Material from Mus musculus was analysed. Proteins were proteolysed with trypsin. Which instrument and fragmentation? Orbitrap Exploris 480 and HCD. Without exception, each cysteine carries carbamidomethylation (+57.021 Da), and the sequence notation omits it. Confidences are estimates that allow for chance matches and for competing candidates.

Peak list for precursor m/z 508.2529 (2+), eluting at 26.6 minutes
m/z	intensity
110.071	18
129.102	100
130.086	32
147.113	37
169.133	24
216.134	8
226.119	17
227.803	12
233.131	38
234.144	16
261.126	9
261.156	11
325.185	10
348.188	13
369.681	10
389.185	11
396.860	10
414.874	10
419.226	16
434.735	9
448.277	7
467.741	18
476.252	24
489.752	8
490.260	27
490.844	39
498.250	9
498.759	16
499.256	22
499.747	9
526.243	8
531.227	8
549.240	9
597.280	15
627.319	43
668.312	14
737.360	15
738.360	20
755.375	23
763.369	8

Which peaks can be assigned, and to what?
147.11 = y1, 261.16 = y2, 348.19 = y3, 419.23 = y4, 490.26 = y5, 627.32 = y6, 755.38 = y7, 434.74 = y8^2, 261.13 = b2, 389.19 = b3, 526.24 = b4, 597.28 = b5, 668.31 = b6, 129.10 = y1-H2O, 130.09 = y1-NH3, 737.36 = y7-H2O, 738.36 = y7-NH3, 369.68 = y7-NH3^2, 325.19 = b3-CH4SO, 233.13 = a2, 498.25 = a4, 476.25 = p-CH4SO^2, 110.07 = immonium H

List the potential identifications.
- M[+15.9949]LQHAASNK (prob. 99%)

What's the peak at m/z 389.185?
The peak at m/z 389.185 belongs to b3, i.e. the first 3 residues (MLQ), charge 1+.

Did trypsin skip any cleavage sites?
None.

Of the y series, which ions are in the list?
y1, y2, y3, y4, y5, y6, y7 and y8.

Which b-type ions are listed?
b2, b3, b4, b5 and b6.